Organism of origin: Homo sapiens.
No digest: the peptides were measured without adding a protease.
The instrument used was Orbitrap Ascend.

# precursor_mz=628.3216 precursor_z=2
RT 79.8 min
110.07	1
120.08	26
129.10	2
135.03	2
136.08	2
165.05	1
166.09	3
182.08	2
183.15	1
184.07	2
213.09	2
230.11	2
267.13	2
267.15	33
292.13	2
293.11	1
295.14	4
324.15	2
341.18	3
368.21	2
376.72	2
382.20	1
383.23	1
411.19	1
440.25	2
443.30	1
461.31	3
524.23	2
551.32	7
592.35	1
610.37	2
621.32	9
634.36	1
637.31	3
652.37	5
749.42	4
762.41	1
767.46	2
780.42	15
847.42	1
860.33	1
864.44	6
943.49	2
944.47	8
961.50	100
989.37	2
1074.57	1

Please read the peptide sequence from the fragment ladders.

The neutral mass calculated from the precursor m/z 628.3216 and charge 2+ is 1254.629 Da.

y ions, from the C-terminus, starting at water plus a proton (19.018):
y1 182.08: +163.06 = Y
y3 411.19: +229.11 = possibly Q + T (order not shown)
y5 621.32: +210.13 = possibly L/I + P (order not shown)
y6 749.42: +128.10 = K
y7 864.44: +115.02 = D
y8 961.50: +97.06 = P
Remaining mass between the last y ion and MH+: 294.14 = maybe F + F

Take a proton (1.007) as the start and read the b series from the N-terminus:
b2 295.14: +294.13 = maybe F + F
b ion 1074.57: +779.43 = an unresolved gap
What is left from the last b ion to MH+ less water: 163.06 = Y

These singly charged ions give only part of the sequence: [294.13 Da]PDK[210.13 Da][229.11 Da]Y.

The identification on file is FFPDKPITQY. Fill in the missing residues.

- FF: calculated 294.137, observed 294.13
- PI: calculated 210.137, observed 210.13
- TQ: calculated 229.106, observed 229.11
Whole peptide: calculated 1254.628 Da, measured 1254.629.

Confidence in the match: firm, 99%
Annotated peaks:
m/z 182.08: y1
m/z 411.19: y3
m/z 621.32: y5
m/z 749.42: y6
m/z 864.44: y7
m/z 961.50: y8
m/z 295.14: b2
m/z 1074.57: b9
m/z 292.13: y2-18
m/z 293.11: y2-17
m/z 847.42: y7-17
m/z 943.49: y8-18
m/z 944.47: y8-17
m/z 267.15: a2
m/z 213.09: internal-PD
m/z 230.11: internal-TQ
m/z 341.18: internal-PDK
m/z 440.25: internal-PITQ
m/z 551.32: internal-PDKPI
m/z 652.37: internal-PDKPIT
m/z 120.08: Imm-F
m/z 136.08: Imm-Y